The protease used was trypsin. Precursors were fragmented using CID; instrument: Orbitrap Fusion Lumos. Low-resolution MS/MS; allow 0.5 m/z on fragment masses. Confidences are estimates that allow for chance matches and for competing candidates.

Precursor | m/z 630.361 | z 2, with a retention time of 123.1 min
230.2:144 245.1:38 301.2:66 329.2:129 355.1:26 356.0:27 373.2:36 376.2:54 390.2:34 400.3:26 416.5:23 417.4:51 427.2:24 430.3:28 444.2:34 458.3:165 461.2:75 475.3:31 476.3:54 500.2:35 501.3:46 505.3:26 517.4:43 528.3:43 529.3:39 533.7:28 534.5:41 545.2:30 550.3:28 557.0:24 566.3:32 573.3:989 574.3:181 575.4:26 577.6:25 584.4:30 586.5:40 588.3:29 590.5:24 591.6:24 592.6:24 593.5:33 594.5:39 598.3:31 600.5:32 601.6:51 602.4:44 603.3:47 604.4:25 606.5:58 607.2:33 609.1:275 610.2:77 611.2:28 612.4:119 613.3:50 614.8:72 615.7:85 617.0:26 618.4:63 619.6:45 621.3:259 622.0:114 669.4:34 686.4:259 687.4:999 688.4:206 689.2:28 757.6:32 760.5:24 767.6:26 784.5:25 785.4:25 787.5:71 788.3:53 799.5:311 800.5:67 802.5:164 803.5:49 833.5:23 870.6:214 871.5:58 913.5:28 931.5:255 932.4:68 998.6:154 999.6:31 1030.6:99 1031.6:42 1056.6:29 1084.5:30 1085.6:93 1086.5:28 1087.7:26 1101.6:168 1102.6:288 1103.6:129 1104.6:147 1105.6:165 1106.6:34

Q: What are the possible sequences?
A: (+229.16)-VEDLLAQSR
Estimated confidence: very strong, 99%

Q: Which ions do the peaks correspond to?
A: 390.2 y3, 461.2 y4, 574.3 y5, 687.4 y6, 802.5 y7, 931.5 y8, 329.2 b1, 458.3 b2, 573.3 b3, 686.4 b4, 799.5 b5, 870.6 b6, 998.6 b7, 1085.6 b8, 373.2 y3-17, 444.2 y4-17, 784.5 y7-18, 913.5 y8-18, 301.2 a1, 430.3 a2, 621.3 precursor-18^2, 575.4 y5+i, 688.4 y6+i, 800.5 b5+i, 803.5 y7+i, 871.5 b6+i, 932.4 y8+i, 999.6 b7+i, 1086.5 b8+i